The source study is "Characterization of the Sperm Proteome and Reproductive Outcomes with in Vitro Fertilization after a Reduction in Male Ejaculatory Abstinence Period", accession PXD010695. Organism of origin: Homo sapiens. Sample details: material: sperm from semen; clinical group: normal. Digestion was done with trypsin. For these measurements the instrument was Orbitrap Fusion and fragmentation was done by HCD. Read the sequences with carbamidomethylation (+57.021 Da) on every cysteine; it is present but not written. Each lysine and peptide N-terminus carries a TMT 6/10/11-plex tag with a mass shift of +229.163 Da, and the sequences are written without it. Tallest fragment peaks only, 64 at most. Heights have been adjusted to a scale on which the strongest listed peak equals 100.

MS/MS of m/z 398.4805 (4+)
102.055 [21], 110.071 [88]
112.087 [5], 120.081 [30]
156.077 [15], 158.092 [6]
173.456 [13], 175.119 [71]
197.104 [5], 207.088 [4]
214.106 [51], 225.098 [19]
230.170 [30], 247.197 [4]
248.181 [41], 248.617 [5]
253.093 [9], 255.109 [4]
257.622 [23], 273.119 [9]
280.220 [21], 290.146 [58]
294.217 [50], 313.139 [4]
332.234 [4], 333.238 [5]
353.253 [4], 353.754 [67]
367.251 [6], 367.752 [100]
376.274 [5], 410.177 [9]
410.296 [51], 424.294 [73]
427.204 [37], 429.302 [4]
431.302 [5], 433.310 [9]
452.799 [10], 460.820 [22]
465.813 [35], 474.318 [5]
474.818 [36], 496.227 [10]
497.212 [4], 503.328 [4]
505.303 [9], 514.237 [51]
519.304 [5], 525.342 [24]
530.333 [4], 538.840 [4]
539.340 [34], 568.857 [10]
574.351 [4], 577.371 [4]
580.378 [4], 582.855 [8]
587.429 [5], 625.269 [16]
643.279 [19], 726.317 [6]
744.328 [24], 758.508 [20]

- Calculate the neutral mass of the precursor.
  Multiplying (m/z − 1.00728) by 4 gives a neutral mass of 1589.893 Da.

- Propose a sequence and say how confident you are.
  KFLTESHDR (prob. 99%)

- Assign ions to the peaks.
  Imm-E = 102.055 | Imm-H = 110.071 | Imm-R-NH3 = 112.087 | Imm-F = 120.081 | y1-NH3 = 158.092 | y1 = 175.119 | internal SH-CO = 197.104 | internal SH-H2O = 207.088 | y3^2+ = 214.106 | internal SH = 225.098 | tag ion = 230.170 | y4-H2O^2+ = 248.617 | internal HD = 253.093 | y4^2+ = 257.622 | y2-NH3 = 273.119 | y2 = 290.146 | b1^2+ = 294.217 | y5-H2O^2+ = 313.139 | b2^2+ = 367.752 | y3-NH3 = 410.177 | b3^2+ = 424.294 | y3 = 427.204 | b4-H2O^2+ = 465.813 | b4^2+ = 474.818 | y4-H2O = 496.227 | y4-NH3 = 497.212 | y4 = 514.237 | b5-H2O^2+ = 530.333 | b5^2+ = 539.340 | b6^2+ = 582.855 | b1 = 587.429 | y5-H2O = 625.269 | y5 = 643.279 | y6-H2O = 726.317 | y6 = 744.328

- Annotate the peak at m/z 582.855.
  m/z 582.855 corresponds to b6^2+, i.e. the first 6 residues (KFLTES), charge 2+.

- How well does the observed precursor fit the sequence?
  -0.2 ppm, based on a calculated m/z of 398.4806.